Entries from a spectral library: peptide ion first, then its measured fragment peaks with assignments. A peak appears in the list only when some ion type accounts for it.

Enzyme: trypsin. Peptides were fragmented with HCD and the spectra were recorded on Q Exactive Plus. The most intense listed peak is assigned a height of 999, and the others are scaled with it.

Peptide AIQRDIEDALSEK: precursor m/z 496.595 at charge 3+
129.102	999	y1-H2O
130.086	367	y1-NH3
147.112	589	y1
157.133	922	a2
185.128	193	b2
258.143	151	y2-H2O
276.154	101	y2
363.186	282	y3
476.268	115	y4
547.307	145	y5
584.310	213	b5
643.319	153	y11-H2O^2
643.815	163	y11-NH3^2
652.325	369	y11^2
662.331	194	y6
697.396	84	b6
791.369	93	y7
941.466	115	b8
Match probability: 99%